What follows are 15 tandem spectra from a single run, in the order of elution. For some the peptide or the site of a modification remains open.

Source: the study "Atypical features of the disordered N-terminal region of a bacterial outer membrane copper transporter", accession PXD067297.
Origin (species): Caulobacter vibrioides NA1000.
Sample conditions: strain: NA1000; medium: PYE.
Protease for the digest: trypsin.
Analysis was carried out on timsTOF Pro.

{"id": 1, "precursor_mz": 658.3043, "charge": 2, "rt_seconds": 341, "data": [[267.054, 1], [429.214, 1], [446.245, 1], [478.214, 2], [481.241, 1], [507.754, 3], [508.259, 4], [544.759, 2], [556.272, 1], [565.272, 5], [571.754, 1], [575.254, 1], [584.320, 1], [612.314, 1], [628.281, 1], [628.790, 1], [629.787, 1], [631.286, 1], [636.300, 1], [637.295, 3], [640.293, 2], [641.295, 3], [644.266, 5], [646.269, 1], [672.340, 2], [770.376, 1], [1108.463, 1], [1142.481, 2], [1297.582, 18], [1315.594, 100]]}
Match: ADDARDPERDR 90%
Peaks accounted for: y3 at 446.245, y5 at 672.340, y8 2+ at 507.754, y9 2+ at 565.272, b6 at 644.266, y3-NH3 at 429.214, y9-H2O 2+ at 556.272, prec at 1315.594, y8 2+ 13C at 508.259

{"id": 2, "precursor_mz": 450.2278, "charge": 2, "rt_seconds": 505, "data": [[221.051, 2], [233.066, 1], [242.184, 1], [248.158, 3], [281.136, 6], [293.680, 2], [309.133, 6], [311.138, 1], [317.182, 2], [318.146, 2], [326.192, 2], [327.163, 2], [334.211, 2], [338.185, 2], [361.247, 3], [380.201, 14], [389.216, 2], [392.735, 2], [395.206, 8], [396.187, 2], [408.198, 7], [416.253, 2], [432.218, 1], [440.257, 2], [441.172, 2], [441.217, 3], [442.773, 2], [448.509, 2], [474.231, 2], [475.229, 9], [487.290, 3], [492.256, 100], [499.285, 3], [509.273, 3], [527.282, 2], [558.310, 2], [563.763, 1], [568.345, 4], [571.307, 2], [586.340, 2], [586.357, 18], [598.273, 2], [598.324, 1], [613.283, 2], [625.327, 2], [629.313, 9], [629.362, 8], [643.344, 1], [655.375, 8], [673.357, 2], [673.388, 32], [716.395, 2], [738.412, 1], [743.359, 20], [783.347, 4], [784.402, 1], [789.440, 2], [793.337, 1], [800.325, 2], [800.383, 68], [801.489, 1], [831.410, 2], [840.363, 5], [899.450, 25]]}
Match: VGGGHPGYR 99%
Peaks accounted for: y2 at 338.185, y3 at 395.206, y4 at 492.256, y5 at 629.313, y7 at 743.359, y8 at 800.383, b5 at 408.198, y4-NH3 at 475.229, y8-NH3 at 783.347, prec-H2O 2+ at 441.217, prec at 899.450, int(GGGH) at 309.133, int(PGY) at 318.146

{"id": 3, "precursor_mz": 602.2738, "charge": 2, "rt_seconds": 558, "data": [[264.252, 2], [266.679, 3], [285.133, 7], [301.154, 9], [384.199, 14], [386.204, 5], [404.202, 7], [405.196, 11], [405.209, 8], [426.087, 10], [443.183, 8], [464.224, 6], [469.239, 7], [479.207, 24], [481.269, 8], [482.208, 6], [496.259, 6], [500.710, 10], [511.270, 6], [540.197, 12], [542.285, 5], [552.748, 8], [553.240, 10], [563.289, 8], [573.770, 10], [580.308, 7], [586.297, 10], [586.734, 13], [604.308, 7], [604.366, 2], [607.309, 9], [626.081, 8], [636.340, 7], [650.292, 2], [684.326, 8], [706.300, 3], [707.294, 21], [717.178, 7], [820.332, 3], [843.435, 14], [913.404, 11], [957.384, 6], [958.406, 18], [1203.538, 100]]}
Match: VFHNGDEETR 90%
Peaks accounted for: y3 at 405.209, y6 at 706.300, y7 at 820.332, y8 at 957.384, y8 2+ at 479.207, y9 2+ at 552.748, b3 at 384.199, prec at 1203.538

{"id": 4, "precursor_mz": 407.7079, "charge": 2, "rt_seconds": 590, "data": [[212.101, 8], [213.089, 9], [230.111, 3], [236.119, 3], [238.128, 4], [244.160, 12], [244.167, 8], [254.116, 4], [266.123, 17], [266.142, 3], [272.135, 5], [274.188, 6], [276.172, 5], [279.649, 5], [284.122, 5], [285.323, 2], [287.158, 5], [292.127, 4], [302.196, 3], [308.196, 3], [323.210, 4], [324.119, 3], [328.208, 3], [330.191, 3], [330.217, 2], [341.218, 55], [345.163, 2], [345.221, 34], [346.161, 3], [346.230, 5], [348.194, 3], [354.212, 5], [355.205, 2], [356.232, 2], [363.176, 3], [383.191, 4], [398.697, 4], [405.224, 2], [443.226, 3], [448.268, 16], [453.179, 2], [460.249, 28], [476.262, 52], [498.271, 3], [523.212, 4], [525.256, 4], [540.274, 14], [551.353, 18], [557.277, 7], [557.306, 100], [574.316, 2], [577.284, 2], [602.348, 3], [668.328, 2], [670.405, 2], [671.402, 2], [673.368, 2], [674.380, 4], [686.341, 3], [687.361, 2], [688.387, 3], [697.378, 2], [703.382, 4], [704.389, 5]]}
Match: QEPDAVR 98%
Peaks accounted for: y2 at 274.188, y3 at 345.221, y4 at 460.249, y5 at 557.306, y6 at 686.341, y4-NH3 at 443.226, y5-NH3 at 540.274, y6-H2O at 668.328, b5-H2O at 523.212, a2 at 230.111, prec-H2O 2+ at 398.697, int(PDA) at 284.122, int(PDAV) at 383.191

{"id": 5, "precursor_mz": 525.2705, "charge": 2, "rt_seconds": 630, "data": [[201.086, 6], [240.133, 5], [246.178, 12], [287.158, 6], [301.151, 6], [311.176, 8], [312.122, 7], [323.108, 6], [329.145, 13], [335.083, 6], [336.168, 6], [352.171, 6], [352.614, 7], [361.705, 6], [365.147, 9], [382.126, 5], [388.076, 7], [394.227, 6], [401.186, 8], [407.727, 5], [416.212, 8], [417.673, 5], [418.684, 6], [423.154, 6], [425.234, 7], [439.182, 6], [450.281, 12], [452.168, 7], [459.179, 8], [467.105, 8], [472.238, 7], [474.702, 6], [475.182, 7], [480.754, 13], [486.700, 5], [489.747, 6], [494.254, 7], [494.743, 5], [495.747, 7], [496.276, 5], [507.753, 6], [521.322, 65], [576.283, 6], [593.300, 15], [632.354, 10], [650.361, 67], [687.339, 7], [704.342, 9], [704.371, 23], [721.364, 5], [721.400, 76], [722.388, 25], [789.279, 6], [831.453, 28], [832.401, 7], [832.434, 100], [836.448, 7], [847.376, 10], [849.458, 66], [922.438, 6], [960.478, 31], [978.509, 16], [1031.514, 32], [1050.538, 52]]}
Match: AEQAEAFRK 99%
Peaks accounted for: y3 at 450.281, y4 at 521.322, y5 at 650.361, y6 at 721.400, y7 at 849.458, y7 2+ at 425.234, y8 at 978.509, y8 2+ at 489.747, b2 at 201.086, b3 at 329.145, y5-H2O at 632.354, y6-NH3 at 704.371, y7-H2O at 831.453, y7-NH3 at 832.434, y8-H2O at 960.478, y8-H2O 2+ at 480.754, b3-NH3 at 312.122, a3 at 301.151

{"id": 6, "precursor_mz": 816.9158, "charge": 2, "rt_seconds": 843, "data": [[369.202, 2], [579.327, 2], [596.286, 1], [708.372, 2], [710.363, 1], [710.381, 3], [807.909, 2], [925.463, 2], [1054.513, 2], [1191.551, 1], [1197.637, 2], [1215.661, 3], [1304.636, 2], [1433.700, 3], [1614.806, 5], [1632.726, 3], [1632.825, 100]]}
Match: AKELHETNPMLGHR 99%
Peaks accounted for: y3 at 369.202, y6 at 710.381, y8 at 925.463, y9 at 1054.513, y10 at 1191.551, y10 2+ at 596.286, y11 at 1304.636, y12 at 1433.700, b5 at 579.327, b6 at 708.372, prec-H2O 2+ at 807.909, prec at 1632.825

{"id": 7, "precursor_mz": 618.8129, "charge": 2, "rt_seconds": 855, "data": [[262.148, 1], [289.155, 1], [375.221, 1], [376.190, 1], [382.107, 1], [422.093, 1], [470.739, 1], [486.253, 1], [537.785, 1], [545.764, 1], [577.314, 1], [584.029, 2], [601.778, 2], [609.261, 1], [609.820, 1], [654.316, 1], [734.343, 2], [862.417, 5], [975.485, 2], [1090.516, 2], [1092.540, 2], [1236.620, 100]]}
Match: YREGVEQIDK 90%
Peaks accounted for: y3 at 375.221, b6 at 734.343, b7 at 862.417, b8 at 975.485, b9 at 1090.516, b9 2+ at 545.764, y4-NH3 at 486.253, prec-H2O 2+ at 609.820, prec at 1236.620

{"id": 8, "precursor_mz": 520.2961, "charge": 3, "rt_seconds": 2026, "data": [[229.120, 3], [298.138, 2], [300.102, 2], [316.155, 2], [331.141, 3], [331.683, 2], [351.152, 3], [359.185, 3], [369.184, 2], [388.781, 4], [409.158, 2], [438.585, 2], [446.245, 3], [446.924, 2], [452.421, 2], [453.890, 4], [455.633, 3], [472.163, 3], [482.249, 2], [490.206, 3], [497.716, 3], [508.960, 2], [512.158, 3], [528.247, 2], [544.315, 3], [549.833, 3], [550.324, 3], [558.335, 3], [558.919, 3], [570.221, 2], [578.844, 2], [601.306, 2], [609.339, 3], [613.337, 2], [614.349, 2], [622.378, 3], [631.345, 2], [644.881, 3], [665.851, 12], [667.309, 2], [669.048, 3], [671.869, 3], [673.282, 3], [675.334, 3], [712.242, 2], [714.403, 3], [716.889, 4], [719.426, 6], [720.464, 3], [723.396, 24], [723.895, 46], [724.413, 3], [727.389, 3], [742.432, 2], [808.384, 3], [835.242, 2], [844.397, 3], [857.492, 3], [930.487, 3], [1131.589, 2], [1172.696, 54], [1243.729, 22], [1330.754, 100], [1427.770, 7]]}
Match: LDSAGQLRPGYLLR 90%
Peaks accounted for: y9 2+ at 558.335, y10 at 1172.696, y11 at 1243.729, y11 2+ at 622.378, y12 at 1330.754, y13 2+ at 723.396, b2 at 229.120, b3 at 316.155, y7-NH3 at 857.492, y9-NH3 2+ at 549.833, y13-H2O at 1427.770, y13-H2O 2+ at 714.403, b3-H2O at 298.138, b4-H2O at 369.184, int(PGYLL) at 544.315

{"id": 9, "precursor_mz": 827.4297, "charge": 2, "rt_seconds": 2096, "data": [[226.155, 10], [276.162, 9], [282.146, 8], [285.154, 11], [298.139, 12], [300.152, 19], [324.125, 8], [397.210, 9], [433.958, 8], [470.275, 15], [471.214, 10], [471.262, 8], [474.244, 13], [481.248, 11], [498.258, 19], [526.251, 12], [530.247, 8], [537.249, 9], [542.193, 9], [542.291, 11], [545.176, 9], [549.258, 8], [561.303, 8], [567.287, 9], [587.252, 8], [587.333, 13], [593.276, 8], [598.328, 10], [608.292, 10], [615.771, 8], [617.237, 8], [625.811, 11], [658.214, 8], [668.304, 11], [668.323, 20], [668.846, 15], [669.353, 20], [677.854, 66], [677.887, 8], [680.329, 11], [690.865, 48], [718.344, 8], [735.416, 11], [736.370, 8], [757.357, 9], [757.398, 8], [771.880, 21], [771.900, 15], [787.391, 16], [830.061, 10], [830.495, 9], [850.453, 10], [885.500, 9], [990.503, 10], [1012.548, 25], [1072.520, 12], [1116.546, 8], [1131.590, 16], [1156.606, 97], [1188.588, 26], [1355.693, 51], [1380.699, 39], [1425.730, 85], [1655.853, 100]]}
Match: VEAPTPDGNVM[Oxidation]LAVPK 90%
Peaks accounted for: y11 at 1156.606, y13 2+ at 677.854, y14 at 1425.730, b3 at 300.152, b4 at 397.210, b5 at 498.258, y2-H2O at 226.155, y13-H2O 2+ at 668.846, y13-NH3 2+ at 669.353, b3-H2O at 282.146, int(EAP) at 298.139

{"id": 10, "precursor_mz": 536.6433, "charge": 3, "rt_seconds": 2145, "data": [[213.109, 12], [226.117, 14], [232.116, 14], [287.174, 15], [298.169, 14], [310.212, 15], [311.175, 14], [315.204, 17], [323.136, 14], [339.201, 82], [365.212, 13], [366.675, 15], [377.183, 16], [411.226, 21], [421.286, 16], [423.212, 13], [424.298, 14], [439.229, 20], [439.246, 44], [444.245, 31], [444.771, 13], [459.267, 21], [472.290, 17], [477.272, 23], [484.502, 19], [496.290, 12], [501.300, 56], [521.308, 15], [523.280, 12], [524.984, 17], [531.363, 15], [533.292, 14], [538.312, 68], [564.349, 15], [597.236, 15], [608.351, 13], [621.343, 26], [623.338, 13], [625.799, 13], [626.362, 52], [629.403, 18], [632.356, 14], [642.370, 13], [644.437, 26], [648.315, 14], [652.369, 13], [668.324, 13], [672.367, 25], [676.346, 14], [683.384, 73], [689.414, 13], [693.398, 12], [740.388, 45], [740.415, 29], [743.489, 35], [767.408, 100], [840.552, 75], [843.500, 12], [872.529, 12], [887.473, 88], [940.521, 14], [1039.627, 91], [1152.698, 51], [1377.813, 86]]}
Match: VMPQIPAELKPAVSK 90%
Peaks accounted for: y5 at 501.300, y6 at 629.403, y6 2+ at 315.204, y10 at 1039.627, y11 at 1152.698, y13 at 1377.813, y13 2+ at 689.414, b2-H2O at 213.109

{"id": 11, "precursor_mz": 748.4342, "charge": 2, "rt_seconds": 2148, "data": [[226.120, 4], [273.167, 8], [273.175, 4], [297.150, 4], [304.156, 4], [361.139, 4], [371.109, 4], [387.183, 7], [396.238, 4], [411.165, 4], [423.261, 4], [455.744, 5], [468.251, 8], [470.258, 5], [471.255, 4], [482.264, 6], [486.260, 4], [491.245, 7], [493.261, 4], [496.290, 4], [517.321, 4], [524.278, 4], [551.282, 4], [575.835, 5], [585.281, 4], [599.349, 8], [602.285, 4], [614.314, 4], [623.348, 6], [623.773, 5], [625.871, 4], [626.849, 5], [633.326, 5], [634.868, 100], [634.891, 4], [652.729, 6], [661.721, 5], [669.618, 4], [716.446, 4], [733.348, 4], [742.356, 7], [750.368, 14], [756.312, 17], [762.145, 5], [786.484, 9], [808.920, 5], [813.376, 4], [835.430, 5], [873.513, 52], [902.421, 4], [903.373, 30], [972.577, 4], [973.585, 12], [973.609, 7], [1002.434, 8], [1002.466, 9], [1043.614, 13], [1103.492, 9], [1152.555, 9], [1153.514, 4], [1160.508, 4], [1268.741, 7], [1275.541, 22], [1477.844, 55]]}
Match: QVPQAVSAGTGLIVR 90%
Peaks accounted for: y8 at 786.484, y9 at 873.513, y10 at 972.577, y11 at 1043.614, y13 at 1268.741, y13 2+ at 634.868, b5 at 524.278, b6 at 623.348, y13-H2O 2+ at 625.871

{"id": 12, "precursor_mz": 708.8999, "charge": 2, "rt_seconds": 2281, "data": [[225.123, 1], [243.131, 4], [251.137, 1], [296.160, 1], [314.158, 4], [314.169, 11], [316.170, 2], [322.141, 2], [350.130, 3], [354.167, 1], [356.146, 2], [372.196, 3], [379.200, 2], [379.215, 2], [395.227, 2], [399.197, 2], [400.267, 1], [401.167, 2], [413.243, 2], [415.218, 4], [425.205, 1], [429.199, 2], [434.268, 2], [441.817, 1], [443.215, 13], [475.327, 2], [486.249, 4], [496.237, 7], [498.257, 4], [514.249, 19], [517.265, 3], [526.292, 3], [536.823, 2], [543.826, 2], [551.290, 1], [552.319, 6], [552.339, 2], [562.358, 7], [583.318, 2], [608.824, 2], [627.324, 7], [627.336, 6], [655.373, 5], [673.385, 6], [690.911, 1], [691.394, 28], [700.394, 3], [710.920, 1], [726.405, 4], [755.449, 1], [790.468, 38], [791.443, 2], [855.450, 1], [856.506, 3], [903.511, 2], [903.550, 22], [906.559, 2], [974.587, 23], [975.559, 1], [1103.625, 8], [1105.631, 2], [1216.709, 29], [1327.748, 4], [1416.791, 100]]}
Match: AELEAIVESSLKK 99%
Peaks accounted for: y4 at 475.327, y5 at 562.358, y6 at 691.394, y7 at 790.468, y8 at 903.550, y9 at 974.587, y10 at 1103.625, y10 2+ at 552.319, y11 at 1216.709, y12 2+ at 673.385, b3 at 314.169, b4 at 443.215, b5 at 514.249, b6 at 627.336, b7 at 726.405, b8 at 855.450, y12-H2O at 1327.748, b3-H2O at 296.160, b4-H2O at 425.205, b5-H2O at 496.237, a4 at 415.218, prec-NH3 2+ at 700.394, prec at 1416.791

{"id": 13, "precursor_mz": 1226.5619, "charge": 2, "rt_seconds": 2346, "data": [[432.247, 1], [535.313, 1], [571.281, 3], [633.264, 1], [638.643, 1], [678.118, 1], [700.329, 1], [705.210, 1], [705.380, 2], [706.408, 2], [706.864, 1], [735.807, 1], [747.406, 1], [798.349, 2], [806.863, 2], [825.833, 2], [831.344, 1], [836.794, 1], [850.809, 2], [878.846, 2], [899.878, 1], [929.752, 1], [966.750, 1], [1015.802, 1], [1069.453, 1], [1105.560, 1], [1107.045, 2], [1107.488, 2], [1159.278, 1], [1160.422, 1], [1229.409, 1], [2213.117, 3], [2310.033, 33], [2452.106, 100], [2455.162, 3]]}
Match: AAPPPSALPTVEFDDEDEPPSDR 60%
Peaks accounted for: y5 at 571.281, y6 at 700.329, y14 2+ at 825.833, y21 at 2310.033, b8 at 705.380, prec at 2452.106

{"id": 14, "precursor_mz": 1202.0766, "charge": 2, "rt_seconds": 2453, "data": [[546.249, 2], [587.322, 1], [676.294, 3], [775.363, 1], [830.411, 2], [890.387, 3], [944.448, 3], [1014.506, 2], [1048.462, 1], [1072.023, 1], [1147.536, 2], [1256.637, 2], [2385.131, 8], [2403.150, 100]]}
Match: NFDGLEVDGTVAQINQDGQLNR 90%
Peaks accounted for: y5 at 587.322, y7 at 830.411, y8 at 944.448, y11 at 1256.637, b6 at 676.294, b7 at 775.363, b8 at 890.387, b10 at 1048.462, b11 at 1147.536, prec at 2403.150

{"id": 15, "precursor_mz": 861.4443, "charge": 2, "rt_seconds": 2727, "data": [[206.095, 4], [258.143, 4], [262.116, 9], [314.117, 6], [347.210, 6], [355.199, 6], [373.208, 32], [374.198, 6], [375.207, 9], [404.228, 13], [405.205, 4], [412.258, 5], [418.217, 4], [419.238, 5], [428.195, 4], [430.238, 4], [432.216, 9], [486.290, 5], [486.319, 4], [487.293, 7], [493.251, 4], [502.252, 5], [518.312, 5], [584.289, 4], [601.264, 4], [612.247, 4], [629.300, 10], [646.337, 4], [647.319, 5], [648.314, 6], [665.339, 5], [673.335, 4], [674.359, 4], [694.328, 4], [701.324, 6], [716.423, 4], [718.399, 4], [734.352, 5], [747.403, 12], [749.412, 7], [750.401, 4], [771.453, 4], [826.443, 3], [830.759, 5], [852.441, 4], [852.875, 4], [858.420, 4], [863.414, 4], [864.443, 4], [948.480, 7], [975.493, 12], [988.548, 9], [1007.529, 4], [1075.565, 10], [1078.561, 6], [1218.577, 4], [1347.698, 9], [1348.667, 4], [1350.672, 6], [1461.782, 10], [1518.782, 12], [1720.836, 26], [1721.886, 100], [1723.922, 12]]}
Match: GFGLGSQSQLNFLPEK 99%
Peaks accounted for: y3 at 373.208, y4 at 486.290, y6 at 747.403, y8 at 988.548, y9 at 1075.565, y12 at 1347.698, y12 2+ at 674.359, b3 at 262.116, b4 at 375.207, b5 at 432.216, b7 at 647.319, b8 at 734.352, b10 at 975.493, y2-H2O at 258.143, y3-H2O at 355.199, y12-H2O 2+ at 665.339, y14-H2O 2+ at 750.401, b7-H2O at 629.300, b12-H2O at 1218.577, a4 at 347.210, a5 at 404.228, prec-H2O 2+ at 852.441, prec at 1721.886